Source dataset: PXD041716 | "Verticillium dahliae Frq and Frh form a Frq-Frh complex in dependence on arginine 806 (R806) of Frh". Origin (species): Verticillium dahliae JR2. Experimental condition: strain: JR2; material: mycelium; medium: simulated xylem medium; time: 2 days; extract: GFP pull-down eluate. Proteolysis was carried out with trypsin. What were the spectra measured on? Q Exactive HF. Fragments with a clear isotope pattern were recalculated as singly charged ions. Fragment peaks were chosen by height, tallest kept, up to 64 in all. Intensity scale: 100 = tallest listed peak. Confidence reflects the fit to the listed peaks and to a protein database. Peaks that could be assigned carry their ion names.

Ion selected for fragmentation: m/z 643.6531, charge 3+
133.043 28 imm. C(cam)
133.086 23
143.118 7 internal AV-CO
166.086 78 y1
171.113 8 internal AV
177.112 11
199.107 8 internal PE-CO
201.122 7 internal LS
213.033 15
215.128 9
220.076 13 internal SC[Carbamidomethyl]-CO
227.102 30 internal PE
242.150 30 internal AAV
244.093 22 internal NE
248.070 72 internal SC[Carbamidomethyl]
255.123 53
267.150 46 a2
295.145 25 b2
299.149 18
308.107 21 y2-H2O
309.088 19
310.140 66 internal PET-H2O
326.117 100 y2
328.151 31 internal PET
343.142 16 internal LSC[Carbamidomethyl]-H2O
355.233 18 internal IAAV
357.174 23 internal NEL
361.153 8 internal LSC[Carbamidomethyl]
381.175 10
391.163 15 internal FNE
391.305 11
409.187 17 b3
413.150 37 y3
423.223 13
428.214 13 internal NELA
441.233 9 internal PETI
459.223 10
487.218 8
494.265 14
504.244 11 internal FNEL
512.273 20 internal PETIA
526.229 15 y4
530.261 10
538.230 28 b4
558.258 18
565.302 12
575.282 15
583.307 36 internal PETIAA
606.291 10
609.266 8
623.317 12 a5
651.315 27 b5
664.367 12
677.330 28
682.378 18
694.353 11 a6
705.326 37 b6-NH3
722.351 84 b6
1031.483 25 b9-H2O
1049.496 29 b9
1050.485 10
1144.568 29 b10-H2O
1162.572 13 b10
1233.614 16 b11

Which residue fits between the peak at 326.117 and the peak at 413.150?
The step is 87.033; serine (S) has residue mass 87.032 and matches it.

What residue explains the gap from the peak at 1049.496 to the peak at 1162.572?
Gap 113.076: leucine or isoleucine (L/I), residue mass 113.084.

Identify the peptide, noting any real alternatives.
* FFNELAPETIAAVLSC[Carbamidomethyl]F (99%)

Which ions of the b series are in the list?
b2, b3, b4, b5, b6, b9, b10 and b11.

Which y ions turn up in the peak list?
y1, y2, y3 and y4.